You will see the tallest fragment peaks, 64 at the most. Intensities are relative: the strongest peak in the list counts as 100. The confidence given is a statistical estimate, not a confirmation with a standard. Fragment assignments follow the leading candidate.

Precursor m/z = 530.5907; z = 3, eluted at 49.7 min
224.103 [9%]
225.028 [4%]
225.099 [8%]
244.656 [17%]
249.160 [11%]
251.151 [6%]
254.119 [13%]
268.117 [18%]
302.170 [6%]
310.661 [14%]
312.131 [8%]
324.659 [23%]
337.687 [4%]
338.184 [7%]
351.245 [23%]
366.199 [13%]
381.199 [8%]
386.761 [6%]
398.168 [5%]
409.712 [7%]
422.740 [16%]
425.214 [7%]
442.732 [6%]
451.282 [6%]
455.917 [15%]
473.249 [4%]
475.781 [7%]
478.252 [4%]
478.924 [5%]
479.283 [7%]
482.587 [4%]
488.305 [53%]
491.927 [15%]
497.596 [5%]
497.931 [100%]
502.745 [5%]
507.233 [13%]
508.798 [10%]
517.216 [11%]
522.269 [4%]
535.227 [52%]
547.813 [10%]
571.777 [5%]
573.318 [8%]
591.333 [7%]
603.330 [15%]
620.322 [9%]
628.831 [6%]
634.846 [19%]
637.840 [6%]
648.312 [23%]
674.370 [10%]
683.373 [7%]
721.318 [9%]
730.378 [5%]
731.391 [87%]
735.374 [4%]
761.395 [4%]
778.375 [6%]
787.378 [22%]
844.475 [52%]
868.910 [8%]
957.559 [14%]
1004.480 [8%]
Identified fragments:
| m/z | ion |
|---|---|
| 224.103 | b(3)-H3PO4 |
| 225.028 | b(2) |
| 225.099 | int SH |
| 244.656 | y(4)^2 |
| 251.151 | int HL |
| 268.117 | b(6)-H3PO4^2 |
| 302.170 | y(5)^2 |
| 312.131 | int SSH |
| 324.659 | b(7)-H3PO4^2 |
| 337.687 | y(6)^2 |
| 338.184 | int SHL |
| 351.245 | y(3) |
| 366.199 | y(7)^2 |
| 381.199 | b(8)-H3PO4^2 |
| 398.168 | b(5)-H3PO4 |
| 409.712 | b(9)-H3PO4^2 |
| 422.740 | y(8)^2 |
| 425.214 | int SSHL |
| 455.917 | y(13)^3 |
| 479.283 | y(9)^2 |
| 488.305 | y(4) |
| 497.931 | precursor-H3PO4^3 |
| 502.745 | b(11)-H3PO4^2 |
| 522.269 | int PSSHL |
| 535.227 | b(6)-H3PO4 |
| 547.813 | y(10)^2 |
| 591.333 | y(11)^2 |
| 603.330 | y(5) |
| 634.846 | y(12)^2 |
| 648.312 | b(7)-H3PO4 |
| 674.370 | y(6) |
| 683.373 | y(13)^2 |
| 731.391 | y(7) |
| 761.395 | b(8)-H3PO4 |
| 844.475 | y(8) |
| 957.559 | y(9) |
| 1004.480 | b(11)-H3PO4 |
Peptide: GS(+79.97)PSSHLLGADHGLR(+6.02) (confident)
Formula: C57[13C]6H103N22O24P
Calculated mass: 1588.7454 Da
Share of listed intensity explained: 76%
Cleavages seen: 11 of 14
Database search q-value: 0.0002
Organism: Homo sapiens
Order not shown by the fragments: G1-S2, G13-R15

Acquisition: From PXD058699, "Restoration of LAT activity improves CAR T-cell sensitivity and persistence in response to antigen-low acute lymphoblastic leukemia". The sample material stems from Homo sapiens. Recorded for this sample: strain: Jurkat (CD22BBz CAR clone) co-incubated with NALM6; material: cells; time: 15 min co-incubation; extract: phosphopeptides (TiO2 and Fe-NTA enrichment); fraction: high pH fraction 11. Cleaved with trypsin. Fragmentation was carried out by HCD, with Q Exactive HF-X as the instrument.